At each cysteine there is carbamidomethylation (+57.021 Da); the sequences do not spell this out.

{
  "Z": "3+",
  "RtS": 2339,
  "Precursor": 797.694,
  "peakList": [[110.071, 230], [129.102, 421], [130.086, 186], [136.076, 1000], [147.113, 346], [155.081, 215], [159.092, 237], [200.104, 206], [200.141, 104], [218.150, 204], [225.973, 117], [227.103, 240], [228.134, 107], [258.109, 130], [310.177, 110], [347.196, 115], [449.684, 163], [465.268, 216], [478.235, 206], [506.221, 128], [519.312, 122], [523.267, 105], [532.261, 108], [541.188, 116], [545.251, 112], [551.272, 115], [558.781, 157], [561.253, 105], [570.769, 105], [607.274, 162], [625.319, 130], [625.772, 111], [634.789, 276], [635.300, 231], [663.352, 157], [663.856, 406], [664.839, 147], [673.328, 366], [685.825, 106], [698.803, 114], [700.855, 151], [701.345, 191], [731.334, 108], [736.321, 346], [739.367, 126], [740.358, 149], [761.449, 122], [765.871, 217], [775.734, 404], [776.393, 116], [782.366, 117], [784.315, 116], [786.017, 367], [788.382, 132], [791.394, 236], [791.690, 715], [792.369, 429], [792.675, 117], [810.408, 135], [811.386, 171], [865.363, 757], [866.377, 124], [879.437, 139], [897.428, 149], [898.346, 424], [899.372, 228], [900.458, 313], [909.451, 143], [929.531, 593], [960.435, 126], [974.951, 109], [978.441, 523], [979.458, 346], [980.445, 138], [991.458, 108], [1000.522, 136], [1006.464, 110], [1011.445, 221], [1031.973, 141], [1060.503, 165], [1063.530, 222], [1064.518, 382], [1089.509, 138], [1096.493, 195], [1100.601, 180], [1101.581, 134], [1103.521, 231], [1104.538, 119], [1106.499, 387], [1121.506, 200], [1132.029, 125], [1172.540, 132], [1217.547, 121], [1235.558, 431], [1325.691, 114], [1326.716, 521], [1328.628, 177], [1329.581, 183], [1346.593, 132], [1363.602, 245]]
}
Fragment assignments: 147.11 -> y(1) +K | 218.15 -> y(2) +A | 347.20 -> y(3) +E | 478.24 -> y(4) +M | 607.27 -> y(5) +E | 736.32 -> y(6) +E | 865.36 -> y(7) +E | 978.44 -> y(8) +L | 1106.50 -> y(9) +Q | 1235.56 -> y(10) +E | 1363.60 -> y(11) +Q | 1031.97 -> y(17)²⁺ | 1096.49 -> y(18)²⁺ +E | 731.33 -> y(18)³⁺ | 200.10 -> b(2) +QA | 129.10 -> y(1)-H2O | 130.09 -> y(1)-NH3 | 200.14 -> y(2)-H2O | 960.44 -> y(8)-H2O | 545.25 -> y(9)-NH3²⁺ | 1217.55 -> y(10)-H2O | 1346.59 -> y(11)-NH3 | 541.19 -> b(5)-H2O | 784.32 -> b(7)-NH3 | 898.35 -> b(8)-NH3 | 449.68 -> b(8)-NH3²⁺ | 1011.45 -> b(9)-NH3 | 506.22 -> b(9)-NH3²⁺ | 698.80 -> b(12)-NH3²⁺ | 791.69 -> prec-H2O³⁺
Likeliest peptide: QAEDDKNNLQEQLEEEMEAK (99%)
Chemical formula: C96H155N27O42S | Calculated monoisotopic mass: 2390.0544 Da | Precursor neutral mass: 2390.060 Da
Another precursor seems to contribute: KM[Oxidation]PSNVINYPQGNPAELSVSVK (3+, m/z 796.75): 519.31 -> y(5) | 900.46 -> b(8) | 929.53 -> y(9) | 1063.53 -> b(9) | 1100.60 -> y(11)

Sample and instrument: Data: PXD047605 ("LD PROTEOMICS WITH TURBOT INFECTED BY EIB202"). Taxonomy: Scophthalmus maximus. Experimental condition: material: liver lipid droplets; time: 48 hours post-injection; treatment: PBS injection (control). The protease here was trypsin. The mass spectrometer used was Q Exactive HF, with HCD as the fragmentation method.